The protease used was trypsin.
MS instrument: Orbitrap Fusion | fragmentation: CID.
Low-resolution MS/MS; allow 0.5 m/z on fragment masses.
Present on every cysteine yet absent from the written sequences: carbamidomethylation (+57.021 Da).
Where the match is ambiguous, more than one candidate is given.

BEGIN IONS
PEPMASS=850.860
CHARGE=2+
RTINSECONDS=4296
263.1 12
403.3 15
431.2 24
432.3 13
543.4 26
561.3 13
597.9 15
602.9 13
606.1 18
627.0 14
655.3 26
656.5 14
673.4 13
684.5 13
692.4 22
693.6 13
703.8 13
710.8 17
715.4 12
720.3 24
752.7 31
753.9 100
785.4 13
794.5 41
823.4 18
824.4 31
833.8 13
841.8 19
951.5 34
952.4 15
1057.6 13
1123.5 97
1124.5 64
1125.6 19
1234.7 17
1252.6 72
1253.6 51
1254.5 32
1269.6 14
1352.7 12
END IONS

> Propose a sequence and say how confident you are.
FDSVEGDGAMMEEGVK
How sure: secure, 99%

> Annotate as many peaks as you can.
263.1 (b2), 431.2 (b4-H2O), 432.3 (y4), 561.3 (y5), 627.0 (y12²⁺), 692.4 (y6), 693.6 (y6 13C), 823.4 (y7), 841.8 (parent-H2O²⁺), 951.5 (y9), 952.4 (y9 13C), 1123.5 (y11), 1124.5 (y11 13C), 1252.6 (y12), 1253.6 (y12 13C), 1269.6 (b12)

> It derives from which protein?
Transcription termination factor 1 (TTF1, Q15361), residues 419 to 434.